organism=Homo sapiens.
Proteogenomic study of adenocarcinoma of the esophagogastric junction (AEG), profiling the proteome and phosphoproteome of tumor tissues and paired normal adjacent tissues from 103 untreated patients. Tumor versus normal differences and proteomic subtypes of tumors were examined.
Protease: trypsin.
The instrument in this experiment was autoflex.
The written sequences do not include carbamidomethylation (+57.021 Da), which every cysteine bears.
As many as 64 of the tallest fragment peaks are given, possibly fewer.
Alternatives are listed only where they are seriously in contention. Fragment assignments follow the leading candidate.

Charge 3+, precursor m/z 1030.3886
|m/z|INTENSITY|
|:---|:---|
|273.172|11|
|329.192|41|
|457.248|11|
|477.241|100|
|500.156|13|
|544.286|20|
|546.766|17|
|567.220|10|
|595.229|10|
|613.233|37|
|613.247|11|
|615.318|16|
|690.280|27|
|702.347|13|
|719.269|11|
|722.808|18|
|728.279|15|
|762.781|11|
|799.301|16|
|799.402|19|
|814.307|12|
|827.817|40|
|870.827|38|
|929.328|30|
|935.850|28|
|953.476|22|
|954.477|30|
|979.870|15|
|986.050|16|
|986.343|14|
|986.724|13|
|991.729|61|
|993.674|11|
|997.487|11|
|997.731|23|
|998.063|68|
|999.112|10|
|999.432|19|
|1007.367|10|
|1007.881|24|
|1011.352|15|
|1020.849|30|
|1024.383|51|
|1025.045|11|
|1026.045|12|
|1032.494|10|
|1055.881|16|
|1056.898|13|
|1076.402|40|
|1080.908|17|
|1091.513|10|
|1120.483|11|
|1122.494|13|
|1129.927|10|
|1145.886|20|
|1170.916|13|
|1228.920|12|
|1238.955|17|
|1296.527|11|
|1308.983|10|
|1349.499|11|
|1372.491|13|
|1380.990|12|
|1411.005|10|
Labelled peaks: y3 = 329.192, y4 = 457.248, y5 = 544.286, y6 = 615.318, y7 = 702.347, y8 = 799.402, y10 = 953.476, y10²⁺ = 477.241, y11 = 1120.483, y14²⁺ = 690.280, y18²⁺ = 870.827, y21²⁺ = 1007.367, y22²⁺ = 1080.908, y25²⁺ = 1238.955, b4 = 500.156, b5 = 613.233, b7 = 814.307, b8 = 929.328, b9 = 1076.402, b10²⁺ = 567.220, b12 = 1349.499, b22²⁺ = 1145.886, b27²⁺ = 1380.990, y23-NH3²⁺ = 1129.927, b5-H2O = 595.229, b24-H2O²⁺ = 1228.920, b27-NH3²⁺ = 1372.491, p-H3PO4³⁺ = 997.731, p-H2O³⁺ = 1024.383, p-H3PO4³⁺ 13C = 998.063
Proposed peptides:
* HCDSINSDFGSESGGCGDSS(ph)PGPSASQGPR (80%)
* HCDSINSDFGSESGGCGDS(ph)SPGPSASQGPR (10%)
The peaks do not settle the modification site.
Precursor neutral mass: 3088.144 Da